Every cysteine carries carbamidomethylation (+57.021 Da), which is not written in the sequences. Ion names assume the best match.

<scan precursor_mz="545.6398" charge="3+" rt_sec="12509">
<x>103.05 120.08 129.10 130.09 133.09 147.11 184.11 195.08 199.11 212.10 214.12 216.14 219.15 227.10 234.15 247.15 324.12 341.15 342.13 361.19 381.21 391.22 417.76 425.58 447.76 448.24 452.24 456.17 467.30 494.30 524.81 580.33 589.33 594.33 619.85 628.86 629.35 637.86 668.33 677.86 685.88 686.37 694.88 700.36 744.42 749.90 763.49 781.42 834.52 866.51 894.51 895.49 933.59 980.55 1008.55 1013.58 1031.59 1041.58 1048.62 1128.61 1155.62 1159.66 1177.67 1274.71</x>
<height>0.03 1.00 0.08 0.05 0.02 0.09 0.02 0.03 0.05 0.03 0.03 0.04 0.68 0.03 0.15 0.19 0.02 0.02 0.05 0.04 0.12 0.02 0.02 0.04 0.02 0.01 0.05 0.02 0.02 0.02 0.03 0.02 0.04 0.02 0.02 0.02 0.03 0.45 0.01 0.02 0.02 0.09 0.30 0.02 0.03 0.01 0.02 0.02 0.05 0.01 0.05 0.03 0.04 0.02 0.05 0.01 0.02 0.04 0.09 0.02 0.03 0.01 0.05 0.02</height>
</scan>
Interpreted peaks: {"F immonium": 120.08, "a2": 219.15, "y11(2+)": 637.86, "y12(2+)": 694.88, "b2": 247.15, "y2": 234.15, "y3": 381.21, "y12-NH3(2+)": 686.37, "y1": 147.11, "y9": 1048.62, "y1-H2O": 129.10, "y1-NH3": 130.09, "int(PED)": 342.13, "int(PE-CO)": 199.11, "y10": 1177.67, "y7": 834.52, "y10(2+)": 589.33, "y8": 933.59, "b3": 361.19, "y2-H2O": 216.14, "y11(3+)": 425.58, "y13(2+)": 744.42, "y9(2+)": 524.81, "int(PE)": 227.10, "int(VN)": 214.12, "int(NP)": 212.10, "y11-NH3(2+)": 629.35, "y7(2+)": 417.76, "y8(2+)": 467.30, "int(NPED)": 456.17, "y10-H2O(2+)": 580.33, "y11": 1274.71, "y11-H2O(2+)": 628.86, "int(PED-H2O)": 324.12, "int(NP-CO)": 184.11, "y9-NH3": 1031.59, "y12-H2O(2+)": 685.88, "y6": 763.49, "y4": 494.30, "int(NPE)": 341.15, "y10-H2O": 1159.66}
ID: FVNPEDVARLIFSK (0.99)
Modifications: none | Chemical formula: C76H119N19O21 | Monoisotopic mass: 1633.8828 Da | Precursor mass error: +9.0 ppm | Explained intensity: 88% | Cleavages seen: 12 of 13 | From protein: Heat shock 70 kDa protein 14 (HSPA14, Q0VDF9) | Protein's organism: Homo sapiens | Residues whose order the peaks leave open: R9-L10

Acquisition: Species: Homo sapiens. Proteolysis was carried out with trypsin. Fragment ions were generated by HCD.